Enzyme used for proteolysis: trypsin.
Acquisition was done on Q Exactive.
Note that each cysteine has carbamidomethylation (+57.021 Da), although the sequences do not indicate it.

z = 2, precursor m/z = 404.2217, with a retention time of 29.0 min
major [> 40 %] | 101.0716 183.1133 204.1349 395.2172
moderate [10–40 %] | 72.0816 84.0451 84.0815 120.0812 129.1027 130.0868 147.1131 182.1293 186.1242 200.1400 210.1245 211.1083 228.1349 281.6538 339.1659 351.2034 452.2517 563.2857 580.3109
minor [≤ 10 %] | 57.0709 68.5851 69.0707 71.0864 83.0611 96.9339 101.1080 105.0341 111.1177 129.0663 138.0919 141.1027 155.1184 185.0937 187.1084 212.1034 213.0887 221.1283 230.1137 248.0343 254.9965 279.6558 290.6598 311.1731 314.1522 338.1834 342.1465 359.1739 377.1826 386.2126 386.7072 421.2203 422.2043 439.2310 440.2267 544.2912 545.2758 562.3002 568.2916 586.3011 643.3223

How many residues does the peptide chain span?
Residues: 7.

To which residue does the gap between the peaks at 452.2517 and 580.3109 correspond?
Taking the difference yields 128.0592, in agreement with glutamine (Q), residue mass 128.0586.

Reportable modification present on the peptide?
No, none to report.

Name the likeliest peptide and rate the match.
QVQTFGK
Match probability: 0.99

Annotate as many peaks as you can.
72.0816 -> immonium V, 84.0451 -> immonium Q-NH3, 84.0815 -> immonium K-NH3, 101.0716 -> a1, 101.1080 -> immonium K, 120.0812 -> immonium F, 129.1027 -> y1-H2O, 130.0868 -> y1-NH3, 147.1131 -> y1, 186.1242 -> y2-H2O, 187.1084 -> y2-NH3, 200.1400 -> a2, 204.1349 -> y2, 210.1245 -> b2-H2O, 211.1083 -> b2-NH3, 212.1034 -> int(QT-H2O), 228.1349 -> b2, 230.1137 -> int(QT), 281.6538 -> y5-H2O 2+, 290.6598 -> y5 2+, 338.1834 -> b3-H2O, 339.1659 -> b3-NH3, 351.2034 -> y3, 359.1739 -> int(QTF-H2O), 377.1826 -> int(QTF), 395.2172 -> p-H2O 2+, 439.2310 -> b4-H2O, 452.2517 -> y4, 562.3002 -> y5-H2O, 563.2857 -> y5-NH3, 580.3109 -> y5, 586.3011 -> b5-H2O, 643.3223 -> b6-H2O

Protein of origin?
40S ribosomal protein S16, putative (Tc00.1047053503899.20, Q4DEK4, Trypanosoma cruzi), residues 11 to 17 (shared; other genes: 3).

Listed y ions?
y1, y2, y3, y4 and y5.